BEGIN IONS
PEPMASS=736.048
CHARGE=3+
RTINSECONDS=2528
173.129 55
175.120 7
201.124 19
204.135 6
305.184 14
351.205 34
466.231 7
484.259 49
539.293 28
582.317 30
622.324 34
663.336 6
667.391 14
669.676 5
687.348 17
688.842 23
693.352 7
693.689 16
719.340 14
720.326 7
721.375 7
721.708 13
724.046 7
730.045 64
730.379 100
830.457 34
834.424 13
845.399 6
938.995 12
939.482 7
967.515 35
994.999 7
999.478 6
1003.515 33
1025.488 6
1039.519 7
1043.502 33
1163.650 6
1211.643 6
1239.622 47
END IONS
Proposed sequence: SLEEERTPTPVHYKPHGTK (99%)
Modifications: none; Calculated mass: 2205.1178 Da; Share of listed intensity explained: 75%; Bond coverage: 9 of 18; Source protein: Large ribosomal subunit protein bL28m (Mrpl28, Q9D1B9); Species: Mus musculus; Neutral mass: 2205.122 Da
Matched peaks:
* 173.129 = a2
* 201.124 = b2
* 305.184 = y3
* 484.259 = y8²⁺
* 539.293 = y5
* 582.317 = y10²⁺
* 667.391 = y6
* 688.842 = b12²⁺
* 730.045 = precursor-H2O³⁺
* 730.379 = precursor-NH3³⁺
* 830.457 = y7
* 834.424 = b14²⁺
* 845.399 = b7
* 938.995 = y16²⁺
* 967.515 = y8
* 994.999 = y17-NH3²⁺
* 1003.515 = y17²⁺
* 1025.488 = b9-H2O
* 1043.502 = b9
* 1163.650 = y10
* 1239.622 = b11

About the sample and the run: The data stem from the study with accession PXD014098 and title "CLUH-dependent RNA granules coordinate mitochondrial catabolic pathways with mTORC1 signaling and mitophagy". Sample organism: Mus musculus. Conditions of this sample: material: primary hepatocytes; genotype: liver-specific Cluh knockout. Proteolytic enzyme: trypsin. Instrument = Q Exactive; fragmentation = HCD.